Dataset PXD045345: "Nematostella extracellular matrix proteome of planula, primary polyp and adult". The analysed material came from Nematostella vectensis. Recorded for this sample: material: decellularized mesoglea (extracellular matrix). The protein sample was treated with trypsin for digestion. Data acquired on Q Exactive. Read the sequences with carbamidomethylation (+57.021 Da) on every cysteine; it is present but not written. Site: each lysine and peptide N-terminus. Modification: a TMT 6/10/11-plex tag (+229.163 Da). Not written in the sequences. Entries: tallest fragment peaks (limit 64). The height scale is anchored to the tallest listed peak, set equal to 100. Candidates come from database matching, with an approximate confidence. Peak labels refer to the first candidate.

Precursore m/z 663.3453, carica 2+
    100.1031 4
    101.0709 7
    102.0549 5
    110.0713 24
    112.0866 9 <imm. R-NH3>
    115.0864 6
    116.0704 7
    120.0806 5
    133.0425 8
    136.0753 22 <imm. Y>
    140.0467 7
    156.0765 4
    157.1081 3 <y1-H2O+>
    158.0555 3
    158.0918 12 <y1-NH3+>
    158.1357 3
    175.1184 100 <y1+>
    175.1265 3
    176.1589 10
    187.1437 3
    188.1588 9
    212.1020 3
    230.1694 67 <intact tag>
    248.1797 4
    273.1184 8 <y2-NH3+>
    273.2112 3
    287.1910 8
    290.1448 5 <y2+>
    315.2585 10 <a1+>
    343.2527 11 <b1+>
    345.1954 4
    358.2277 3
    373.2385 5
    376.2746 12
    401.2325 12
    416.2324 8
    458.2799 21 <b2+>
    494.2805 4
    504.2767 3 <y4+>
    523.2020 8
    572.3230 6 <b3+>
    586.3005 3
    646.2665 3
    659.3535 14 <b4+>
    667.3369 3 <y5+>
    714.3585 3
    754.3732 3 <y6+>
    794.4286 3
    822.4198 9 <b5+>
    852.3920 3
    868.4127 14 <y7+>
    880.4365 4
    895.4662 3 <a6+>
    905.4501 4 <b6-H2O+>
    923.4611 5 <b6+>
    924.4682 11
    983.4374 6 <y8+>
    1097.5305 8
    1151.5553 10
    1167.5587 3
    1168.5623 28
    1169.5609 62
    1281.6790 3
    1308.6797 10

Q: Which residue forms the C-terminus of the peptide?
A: R, that is, arginine.

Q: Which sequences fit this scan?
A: {"IDNSYTIDR": "99%"}

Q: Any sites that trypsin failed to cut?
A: None.

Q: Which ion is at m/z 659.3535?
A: The ion b4+ gives the peak at m/z 659.3535; it corresponds to the first 4 residues (IDNS), charge 1+.

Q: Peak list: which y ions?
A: y1, y2, y4, y5, y6, y7 and y8.